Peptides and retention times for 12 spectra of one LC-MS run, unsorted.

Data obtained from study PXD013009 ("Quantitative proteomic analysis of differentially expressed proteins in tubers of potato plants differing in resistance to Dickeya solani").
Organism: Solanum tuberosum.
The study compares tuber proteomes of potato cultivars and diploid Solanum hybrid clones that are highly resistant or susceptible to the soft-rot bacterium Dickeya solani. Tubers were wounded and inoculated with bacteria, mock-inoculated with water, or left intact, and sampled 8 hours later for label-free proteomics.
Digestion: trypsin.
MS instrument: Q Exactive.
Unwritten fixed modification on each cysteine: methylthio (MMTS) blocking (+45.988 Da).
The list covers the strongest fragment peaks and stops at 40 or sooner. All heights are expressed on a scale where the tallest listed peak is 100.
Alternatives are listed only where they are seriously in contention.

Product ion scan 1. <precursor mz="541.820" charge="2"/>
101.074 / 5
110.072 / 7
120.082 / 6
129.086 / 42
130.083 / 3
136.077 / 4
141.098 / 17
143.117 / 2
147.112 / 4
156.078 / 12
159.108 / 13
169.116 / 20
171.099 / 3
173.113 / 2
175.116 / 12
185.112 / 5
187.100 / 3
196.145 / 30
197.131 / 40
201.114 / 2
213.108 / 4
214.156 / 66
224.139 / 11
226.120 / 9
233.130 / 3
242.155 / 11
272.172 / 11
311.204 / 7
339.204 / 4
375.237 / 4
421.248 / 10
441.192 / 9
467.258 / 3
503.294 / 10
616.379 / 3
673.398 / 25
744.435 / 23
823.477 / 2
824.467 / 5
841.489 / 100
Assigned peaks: y8 at 841.489, a2 at 214.156, y6 at 673.398, y7 at 744.435, y1 at 175.116, b2-H2O at 224.139, y8(2+) at 421.248, y4 at 503.294, internal-PAG at 226.120, a3 at 311.204, y8-NH3 at 824.467, y3 at 375.237, b3 at 339.204, y5 at 616.379, b5 at 467.258, y8-H2O at 823.477
Best candidate: QIPAGIQSIR, very strong
tR = 54.5 min

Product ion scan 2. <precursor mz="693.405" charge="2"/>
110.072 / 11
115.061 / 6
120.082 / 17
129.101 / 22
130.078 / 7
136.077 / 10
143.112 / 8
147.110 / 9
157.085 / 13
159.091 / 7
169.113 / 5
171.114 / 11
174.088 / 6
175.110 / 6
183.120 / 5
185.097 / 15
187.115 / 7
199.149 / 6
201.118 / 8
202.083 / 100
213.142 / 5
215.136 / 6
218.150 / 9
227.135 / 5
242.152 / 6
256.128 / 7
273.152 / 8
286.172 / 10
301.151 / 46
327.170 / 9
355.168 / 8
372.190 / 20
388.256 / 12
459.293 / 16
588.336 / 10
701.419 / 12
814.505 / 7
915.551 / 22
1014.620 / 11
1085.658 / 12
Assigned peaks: b2 at 202.083, b3 at 301.151, y1-H2O at 129.101, y9 at 915.551, b4 at 372.190, y5 at 459.293, y11 at 1085.658, y7 at 701.419, y4 at 388.256, y10 at 1014.620, internal-VA at 171.114, y6 at 588.336, y2 at 218.150, y8 at 814.505, internal-AGL at 242.152, a2 at 174.088
Best candidate: SNVAVTLLEAGLAK, very strong
tR = 108.3 min

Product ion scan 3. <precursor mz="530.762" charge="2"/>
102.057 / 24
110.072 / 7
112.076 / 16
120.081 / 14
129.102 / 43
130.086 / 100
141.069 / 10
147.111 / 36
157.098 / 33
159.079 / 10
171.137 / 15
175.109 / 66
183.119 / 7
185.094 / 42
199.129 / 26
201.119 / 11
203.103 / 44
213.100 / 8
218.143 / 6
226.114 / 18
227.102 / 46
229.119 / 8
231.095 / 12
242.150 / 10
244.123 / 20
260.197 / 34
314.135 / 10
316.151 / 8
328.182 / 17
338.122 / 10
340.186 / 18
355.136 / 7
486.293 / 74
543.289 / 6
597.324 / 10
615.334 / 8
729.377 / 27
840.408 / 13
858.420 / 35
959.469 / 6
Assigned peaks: y1-NH3 at 130.086, y4 at 486.293, a2 at 175.109, internal-EP at 227.102, b2 at 203.103, y1-H2O at 129.102, b2-H2O at 185.094, y1 at 147.111, y7 at 858.420, y2 at 260.197, y6 at 729.377, internal-PEI at 340.186, y7-H2O at 840.408, y5-H2O at 597.324, b3-H2O at 314.135, y5 at 615.334, y8 at 959.469
Best candidate: TTENEPEIK, very strong
tR = 25.1 min

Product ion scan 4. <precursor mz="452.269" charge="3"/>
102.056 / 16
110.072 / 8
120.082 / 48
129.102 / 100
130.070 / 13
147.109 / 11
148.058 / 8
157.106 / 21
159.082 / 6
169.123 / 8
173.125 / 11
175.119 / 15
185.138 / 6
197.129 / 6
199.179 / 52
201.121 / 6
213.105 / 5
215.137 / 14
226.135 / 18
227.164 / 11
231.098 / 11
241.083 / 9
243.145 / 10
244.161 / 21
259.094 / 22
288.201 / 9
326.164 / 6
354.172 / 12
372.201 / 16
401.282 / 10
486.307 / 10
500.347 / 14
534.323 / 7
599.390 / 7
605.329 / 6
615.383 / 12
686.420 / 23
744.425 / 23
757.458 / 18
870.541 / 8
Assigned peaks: y1-H2O at 129.102, a2 at 199.179, y6 at 686.420, y2 at 244.161, y7 at 757.458, immonium E at 102.056, y4 at 486.307, y8 at 870.541, y5 at 599.390
Best candidate: LIEELASLNKPK, very strong
tR = 64.5 min

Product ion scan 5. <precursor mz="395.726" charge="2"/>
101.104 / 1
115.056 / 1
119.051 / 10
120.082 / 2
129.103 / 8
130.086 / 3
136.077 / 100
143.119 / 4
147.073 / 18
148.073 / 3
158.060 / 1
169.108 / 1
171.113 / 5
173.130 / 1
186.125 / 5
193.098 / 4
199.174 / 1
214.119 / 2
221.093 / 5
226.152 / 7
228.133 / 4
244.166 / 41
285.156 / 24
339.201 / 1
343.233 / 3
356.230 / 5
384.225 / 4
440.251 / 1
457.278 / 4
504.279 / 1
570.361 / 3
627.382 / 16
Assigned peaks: immonium Y at 136.077, y2 at 244.166, internal-GIN at 285.156, y6 at 627.382, y1-H2O at 129.103, internal-GI at 171.113, internal-NV-CO at 186.125, b2 at 221.093, a2 at 193.098, y4 at 457.278, internal-GINV at 384.225, internal-IN at 228.133, internal-GI-CO at 143.119, y5 at 570.361, y3 at 343.233, y1-NH3 at 130.086, internal-NV at 214.119, y4-NH3 at 440.251
Best candidate: YGINVPK, very strong
tR = 45.8 min

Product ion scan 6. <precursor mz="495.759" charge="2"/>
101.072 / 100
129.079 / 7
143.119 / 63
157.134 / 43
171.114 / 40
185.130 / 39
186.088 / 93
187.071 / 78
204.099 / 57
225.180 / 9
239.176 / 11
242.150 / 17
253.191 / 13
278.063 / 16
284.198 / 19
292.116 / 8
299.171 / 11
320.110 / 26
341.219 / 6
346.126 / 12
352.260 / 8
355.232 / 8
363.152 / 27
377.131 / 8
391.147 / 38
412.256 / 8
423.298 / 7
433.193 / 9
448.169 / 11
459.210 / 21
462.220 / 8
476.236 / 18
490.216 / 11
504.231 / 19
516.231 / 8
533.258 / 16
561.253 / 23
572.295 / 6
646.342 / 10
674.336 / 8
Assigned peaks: immonium Q at 101.072, y2-H2O at 186.088, y2-NH3 at 187.071, y2 at 204.099, a2 at 157.134, b2 at 185.130, b4 at 391.147, a4 at 363.152, internal-CGI at 320.110, b5 at 504.231, internal-GII at 284.198, a5 at 476.236, internal-ACG at 278.063, y3-H2O at 299.171, a7 at 646.342, internal-CGII at 433.193, internal-IGLQ at 412.256, b7 at 674.336, internal-GIIG at 341.219
Best candidate: IACGIIGLQG, very strong
tR = 115.0 min

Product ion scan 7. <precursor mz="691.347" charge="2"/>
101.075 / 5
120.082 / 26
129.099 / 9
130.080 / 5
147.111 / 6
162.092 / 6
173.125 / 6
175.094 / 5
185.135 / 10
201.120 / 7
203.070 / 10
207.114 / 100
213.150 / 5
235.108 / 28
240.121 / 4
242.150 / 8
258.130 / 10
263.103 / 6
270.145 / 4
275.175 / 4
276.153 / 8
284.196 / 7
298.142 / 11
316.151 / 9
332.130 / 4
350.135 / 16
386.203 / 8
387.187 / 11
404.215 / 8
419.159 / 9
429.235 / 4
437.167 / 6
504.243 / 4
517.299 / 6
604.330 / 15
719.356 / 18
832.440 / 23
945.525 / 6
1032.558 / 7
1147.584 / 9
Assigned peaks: a2 at 207.114, b2 at 235.108, immonium F at 120.082, y7 at 832.440, y6 at 719.356, b3 at 350.135, y5 at 604.330, y3-NH3 at 387.187, internal-DSL-H2O at 298.142, y10 at 1147.584, internal-DSL at 316.151, b4-H2O at 419.159, y3 at 404.215, y3-H2O at 386.203, y2 at 276.153, internal-LQ at 242.150, y9 at 1032.558, internal-FD at 263.103, y1 at 147.111, b4 at 437.167, y8 at 945.525, y4 at 517.299, internal-DSLL at 429.235
Best candidate: SFDSLLDSLQEK, very strong
tR = 104.5 min

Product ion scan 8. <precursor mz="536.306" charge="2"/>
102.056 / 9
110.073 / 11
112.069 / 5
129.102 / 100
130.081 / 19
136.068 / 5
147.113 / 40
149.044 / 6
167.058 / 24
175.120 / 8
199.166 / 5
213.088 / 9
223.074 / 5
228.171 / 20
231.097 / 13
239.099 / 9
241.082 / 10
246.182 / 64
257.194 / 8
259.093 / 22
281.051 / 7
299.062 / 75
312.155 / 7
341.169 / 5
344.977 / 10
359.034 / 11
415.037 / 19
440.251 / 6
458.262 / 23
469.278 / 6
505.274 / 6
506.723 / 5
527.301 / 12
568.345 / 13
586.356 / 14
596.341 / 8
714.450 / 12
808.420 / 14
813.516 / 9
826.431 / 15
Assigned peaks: y1-H2O at 129.102, y2 at 246.182, y1 at 147.113, y4 at 458.262, b2 at 259.093, y2-H2O at 228.171, b7 at 826.431, b7-H2O at 808.420, y5 at 586.356, a2 at 231.097, y5-H2O at 568.345, precursor-H2O(2+) at 527.301, y6 at 714.450, b2-H2O at 241.082, internal-PD at 213.088, y7 at 813.516, a1 at 102.056, b5-H2O at 596.341, internal-PDV at 312.155, y4-H2O at 440.251, internal-KKPD at 469.278
Best candidate: EEVKKPDVK, very strong
tR = 21.2 min

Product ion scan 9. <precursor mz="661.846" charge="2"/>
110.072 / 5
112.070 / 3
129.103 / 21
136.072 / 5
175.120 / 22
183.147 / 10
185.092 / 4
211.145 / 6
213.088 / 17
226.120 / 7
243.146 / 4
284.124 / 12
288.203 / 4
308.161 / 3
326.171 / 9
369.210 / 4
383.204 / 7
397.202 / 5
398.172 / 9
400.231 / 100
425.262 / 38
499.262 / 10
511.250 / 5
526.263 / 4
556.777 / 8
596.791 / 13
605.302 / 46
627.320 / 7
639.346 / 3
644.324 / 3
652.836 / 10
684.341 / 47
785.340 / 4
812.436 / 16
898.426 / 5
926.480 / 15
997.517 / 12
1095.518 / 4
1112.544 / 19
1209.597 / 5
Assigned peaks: y6 at 684.341, y11(2+) at 605.302, y3 at 425.262, y1 at 175.120, y10 at 1112.544, internal-PD at 213.088, y7 at 812.436, y8 at 926.480, y11-NH3(2+) at 596.791, y9 at 997.517, internal-PDA at 284.124, y9(2+) at 499.262, a2 at 183.147, precursor-H2O(2+) at 652.836, b3 at 326.171, y10(2+) at 556.777, y5 at 627.320, b2 at 211.145, immonium H at 110.072, b9 at 898.426, y11 at 1209.597, b5 at 511.250, internal-PDANK at 526.263, internal-NK at 243.146, y10-NH3 at 1095.518, internal-PD-CO at 185.092, y2 at 288.203, b6 at 639.346, b3-H2O at 308.161
Best candidate: LPDANKGSDHLR, very strong
tR = 23.6 min

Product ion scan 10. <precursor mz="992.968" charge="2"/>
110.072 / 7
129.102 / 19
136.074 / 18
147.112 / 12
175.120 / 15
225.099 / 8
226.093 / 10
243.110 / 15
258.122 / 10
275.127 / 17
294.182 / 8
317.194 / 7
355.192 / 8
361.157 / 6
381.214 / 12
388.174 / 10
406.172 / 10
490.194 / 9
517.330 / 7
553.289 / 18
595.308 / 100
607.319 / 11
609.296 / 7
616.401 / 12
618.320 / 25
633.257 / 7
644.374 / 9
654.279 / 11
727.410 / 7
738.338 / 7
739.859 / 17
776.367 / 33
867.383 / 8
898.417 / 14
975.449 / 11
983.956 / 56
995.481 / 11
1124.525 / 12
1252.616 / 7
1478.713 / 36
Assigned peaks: precursor-H2O(2+) at 983.956, y12 at 1478.713, immonium Y at 136.074, y12(2+) at 739.859, y1 at 175.120, b2 at 243.110, y9 at 1124.525, y8 at 995.481, b3 at 406.172, b4-NH3 at 490.194, y7 at 867.383, b2-H2O at 225.099, y5 at 609.296, y10 at 1252.616, y3 at 317.194, y6 at 738.338
Best candidate: QNYTPEKEKEEYEAAR, very strong
tR = 27.8 min

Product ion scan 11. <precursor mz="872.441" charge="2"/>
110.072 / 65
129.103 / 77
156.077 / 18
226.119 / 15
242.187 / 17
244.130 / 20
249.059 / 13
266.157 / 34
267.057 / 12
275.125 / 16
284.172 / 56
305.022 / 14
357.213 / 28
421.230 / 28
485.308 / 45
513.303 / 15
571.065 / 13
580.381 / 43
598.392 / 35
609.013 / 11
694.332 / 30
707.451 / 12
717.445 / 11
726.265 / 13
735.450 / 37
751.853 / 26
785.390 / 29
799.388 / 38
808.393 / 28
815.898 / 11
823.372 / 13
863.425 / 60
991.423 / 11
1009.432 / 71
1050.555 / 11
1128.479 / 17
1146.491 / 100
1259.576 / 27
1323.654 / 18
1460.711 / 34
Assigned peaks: y10 at 1146.491, y1-H2O at 129.103, y9 at 1009.432, immonium H at 110.072, y2 at 284.172, b4 at 485.308, b5-H2O at 580.381, b14(2+) at 799.388, b6 at 735.450, b5 at 598.392, b13 at 1460.711, y6 at 694.332, y3 at 421.230, b3 at 357.213, y11 at 1259.576, y13(2+) at 751.853, internal-KD at 244.130, b12 at 1323.654, b2 at 242.187, y10-H2O at 1128.479, internal-HH at 275.125, y7 at 823.372, a6 at 707.451, b6-H2O at 717.445, b9 at 1050.555, y14(2+) at 815.898, y9-H2O at 991.423
Best candidate: IKDKIHGEESGEHHK, very strong
tR = 19.2 min

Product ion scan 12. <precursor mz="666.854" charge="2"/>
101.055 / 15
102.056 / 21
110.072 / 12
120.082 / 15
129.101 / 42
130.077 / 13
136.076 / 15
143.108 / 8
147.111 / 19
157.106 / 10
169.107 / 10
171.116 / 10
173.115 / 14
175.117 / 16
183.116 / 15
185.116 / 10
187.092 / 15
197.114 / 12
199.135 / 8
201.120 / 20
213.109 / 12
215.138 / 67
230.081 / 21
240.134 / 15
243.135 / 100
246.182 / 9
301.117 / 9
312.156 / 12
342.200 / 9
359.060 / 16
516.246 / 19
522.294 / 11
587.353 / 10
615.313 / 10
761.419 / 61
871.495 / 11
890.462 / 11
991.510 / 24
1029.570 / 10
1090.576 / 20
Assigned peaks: b2 at 243.135, a2 at 215.138, y7 at 761.419, y1-H2O at 129.101, y9 at 991.510, immonium E at 102.056, y10 at 1090.576, internal-PAAFE at 516.246, y1 at 147.111, internal-PAA at 240.134, immonium F at 120.082, y4 at 522.294, y8 at 890.462, internal-PAAFEV at 615.313, b3 at 342.200, y2 at 246.182
Best candidate: IEVTEPAAFEVK, very strong
tR = 75.3 min